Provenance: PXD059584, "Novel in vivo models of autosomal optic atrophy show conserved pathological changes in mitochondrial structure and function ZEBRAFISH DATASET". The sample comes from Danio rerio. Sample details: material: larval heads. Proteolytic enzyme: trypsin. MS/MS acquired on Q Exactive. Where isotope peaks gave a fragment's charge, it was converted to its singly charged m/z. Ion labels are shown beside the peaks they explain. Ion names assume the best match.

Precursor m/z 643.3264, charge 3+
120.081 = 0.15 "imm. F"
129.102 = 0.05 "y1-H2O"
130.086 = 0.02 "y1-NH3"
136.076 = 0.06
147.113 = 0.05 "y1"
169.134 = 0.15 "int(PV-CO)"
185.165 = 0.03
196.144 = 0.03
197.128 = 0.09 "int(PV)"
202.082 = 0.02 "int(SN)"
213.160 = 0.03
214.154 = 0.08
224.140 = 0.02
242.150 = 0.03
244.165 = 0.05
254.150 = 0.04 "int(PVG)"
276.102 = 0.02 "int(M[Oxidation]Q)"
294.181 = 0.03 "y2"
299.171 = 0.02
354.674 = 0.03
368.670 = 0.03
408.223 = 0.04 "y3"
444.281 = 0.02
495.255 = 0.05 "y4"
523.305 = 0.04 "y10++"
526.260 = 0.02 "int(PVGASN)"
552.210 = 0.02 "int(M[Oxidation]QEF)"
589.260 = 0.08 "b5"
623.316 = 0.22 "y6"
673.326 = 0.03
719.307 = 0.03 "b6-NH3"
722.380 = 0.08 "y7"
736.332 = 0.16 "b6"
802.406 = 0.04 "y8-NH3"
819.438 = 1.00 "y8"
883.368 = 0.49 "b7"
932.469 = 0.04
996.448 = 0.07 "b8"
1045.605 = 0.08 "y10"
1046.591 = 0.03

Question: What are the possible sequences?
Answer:
#1 LAM[Oxidation]QEFM[Oxidation]ILPVGASNFK: 99%

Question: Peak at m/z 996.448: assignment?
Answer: The signal at m/z 996.448 is annotated b8: the first 8 residues (LAMQEFMI), charge 1+.

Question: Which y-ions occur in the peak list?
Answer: y1, y2, y3, y4, y6, y7, y8 and y10.